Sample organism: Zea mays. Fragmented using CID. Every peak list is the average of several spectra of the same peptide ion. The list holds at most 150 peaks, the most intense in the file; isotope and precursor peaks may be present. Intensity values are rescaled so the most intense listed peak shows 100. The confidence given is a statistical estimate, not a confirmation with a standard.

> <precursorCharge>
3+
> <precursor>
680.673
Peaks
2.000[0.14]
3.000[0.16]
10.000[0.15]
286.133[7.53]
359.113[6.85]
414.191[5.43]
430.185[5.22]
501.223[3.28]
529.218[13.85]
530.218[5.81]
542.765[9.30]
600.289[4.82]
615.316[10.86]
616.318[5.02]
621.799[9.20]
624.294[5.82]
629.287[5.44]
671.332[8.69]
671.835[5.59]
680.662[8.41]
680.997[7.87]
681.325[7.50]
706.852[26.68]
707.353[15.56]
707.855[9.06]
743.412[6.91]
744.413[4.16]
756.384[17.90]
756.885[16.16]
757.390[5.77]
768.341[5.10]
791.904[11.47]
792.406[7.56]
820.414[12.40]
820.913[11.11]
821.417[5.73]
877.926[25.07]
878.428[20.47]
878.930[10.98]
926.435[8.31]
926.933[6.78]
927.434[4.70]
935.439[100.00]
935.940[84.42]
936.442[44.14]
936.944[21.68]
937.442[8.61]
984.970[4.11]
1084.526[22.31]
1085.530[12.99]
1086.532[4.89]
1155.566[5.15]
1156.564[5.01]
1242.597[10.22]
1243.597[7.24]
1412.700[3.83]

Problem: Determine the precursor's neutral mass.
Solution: 2038.997 Da, which is the difference m/z − 1.00728 multiplied by 3.

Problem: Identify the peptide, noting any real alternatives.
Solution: AVDN(deam)GAVAVSAPEDKPWGQK (secure)

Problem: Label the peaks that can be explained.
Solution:
mz,ion
286.133,b3
359.113,internal DN(deam)GA
501.223,a6
529.218,b6
530.218,b6 iso1
542.765,y9²⁺
615.316,y5
616.318,y5 iso1
621.799,y11²⁺
671.332,y12²⁺
671.835,y12²⁺ iso1
680.662,prec³⁺
680.997,prec³⁺ iso1
681.325,prec³⁺ iso2
706.852,y13²⁺
707.353,y13²⁺ iso1
707.855,y13²⁺ iso2
743.412,y6
744.413,y6 iso1
756.384,y14²⁺
756.885,y14²⁺ iso1
757.390,y14²⁺ iso2
791.904,y15²⁺
792.406,y15²⁺ iso1
820.414,y16²⁺
820.913,y16²⁺ iso1
821.417,y16²⁺ iso2
877.926,y17²⁺
878.428,y17²⁺ iso1
878.930,y17²⁺ iso2
926.435,y18-H2O²⁺
926.933,y18-H2O²⁺ iso1
927.434,y18-H2O²⁺ iso2
935.439,y18²⁺
935.940,y18²⁺ iso1
936.442,y18²⁺ iso2
936.944,y18²⁺ iso3
984.970,y19²⁺
1084.526,y9
1085.530,y9 iso1
1086.532,y9 iso2
1155.566,y10
1156.564,y10 iso1
1242.597,y11
1243.597,y11 iso1
1412.700,y13

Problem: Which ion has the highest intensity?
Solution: The ion observed at m/z 935.439 is y18²⁺. It represents the last 18 residues (DNGAVAVSAPEDKPWGQK), charge 2+.

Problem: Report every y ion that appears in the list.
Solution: y5, y6, y9, y10, y11, y12, y13, y14, y15, y16, y17, y18 and y19.

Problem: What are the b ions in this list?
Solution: b3 and b6.